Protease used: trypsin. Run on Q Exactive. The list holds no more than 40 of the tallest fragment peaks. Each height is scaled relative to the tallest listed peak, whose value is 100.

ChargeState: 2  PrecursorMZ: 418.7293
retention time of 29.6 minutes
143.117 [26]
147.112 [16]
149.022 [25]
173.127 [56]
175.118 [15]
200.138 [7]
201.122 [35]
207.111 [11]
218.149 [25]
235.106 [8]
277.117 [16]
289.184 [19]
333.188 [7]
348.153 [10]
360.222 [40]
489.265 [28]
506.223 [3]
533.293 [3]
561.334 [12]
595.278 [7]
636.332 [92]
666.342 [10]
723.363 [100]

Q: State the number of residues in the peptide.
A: 8 residues.

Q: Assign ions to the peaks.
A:
147.112 y1
173.127 a2
200.138 y2-18
201.122 b2
207.111 SF-28 internal
218.149 y2
235.106 SF internal
277.117 FE internal
289.184 y3
348.153 FEA internal
360.222 y4
489.265 y5
636.332 y6
723.363 y7

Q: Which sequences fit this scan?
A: LSFEAAAK [99%]

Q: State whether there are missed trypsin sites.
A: Zero missed sites.

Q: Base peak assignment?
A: m/z 723.363 is labelled y7, which refers to the last 7 residues (SFEAAAK), charge 1+.

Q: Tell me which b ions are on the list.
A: b2.